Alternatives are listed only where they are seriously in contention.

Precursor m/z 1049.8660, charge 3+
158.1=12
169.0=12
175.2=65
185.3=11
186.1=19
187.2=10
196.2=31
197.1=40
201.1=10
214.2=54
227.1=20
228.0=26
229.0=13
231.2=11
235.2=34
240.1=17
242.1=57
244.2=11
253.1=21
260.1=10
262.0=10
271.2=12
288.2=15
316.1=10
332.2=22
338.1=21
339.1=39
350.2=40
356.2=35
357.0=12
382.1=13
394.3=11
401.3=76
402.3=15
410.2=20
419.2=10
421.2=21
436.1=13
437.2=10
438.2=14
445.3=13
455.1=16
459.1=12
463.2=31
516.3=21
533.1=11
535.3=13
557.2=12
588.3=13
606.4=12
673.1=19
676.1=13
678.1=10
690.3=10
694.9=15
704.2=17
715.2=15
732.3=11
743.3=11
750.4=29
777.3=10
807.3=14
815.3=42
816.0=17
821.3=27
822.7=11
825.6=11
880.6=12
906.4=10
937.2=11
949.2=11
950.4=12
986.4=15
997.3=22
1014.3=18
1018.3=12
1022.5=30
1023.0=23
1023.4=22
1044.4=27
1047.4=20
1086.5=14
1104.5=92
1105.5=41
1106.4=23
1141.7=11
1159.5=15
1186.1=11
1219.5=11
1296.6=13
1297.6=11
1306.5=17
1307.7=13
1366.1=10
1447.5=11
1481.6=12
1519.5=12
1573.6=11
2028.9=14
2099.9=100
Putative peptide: QLNVFEGERVERGDVISDGPEAPHDILR (very strong)
Mods: none; Monoisotopic mass: 3146.5745 Da; Precursor error: +0.5 ppm; Intensity explained: 39%; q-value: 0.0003; Protein: DNA-directed RNA polymerase subunit beta' (rpoC, P0A8T8); Residues: 1195-1222; Taxon: Escherichia coli; Measured neutral mass: 3146.576 Da; Order not shown by the fragments: Q1-L2, F5-D14, V15-I16, P23-H24
Peak assignments:
y1	175.2
y2	288.2
y3	401.3
y3++	201.1
y4	516.3
y6	750.4
y7	821.3
y8	950.4
y9	1047.4
y10	1104.5
y11	1219.5
y12	1306.5
b2	242.1
b3	356.2
b4	455.1
b14++	815.3
b18++	1022.5
y10-H2O	1086.5
b3-H2O	338.1
b3-NH3	339.1
b4-NH3	438.2
a2	214.2
y3 iso1	402.3
y10 iso1	1105.5
y12 iso1	1307.7

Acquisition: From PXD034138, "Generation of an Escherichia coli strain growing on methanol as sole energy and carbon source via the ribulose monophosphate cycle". Source species: Escherichia coli. Enzyme used for proteolysis: trypsin. These spectra were measured on Orbitrap Fusion Lumos. Fragment masses are of low resolution, good to about 0.5 m/z.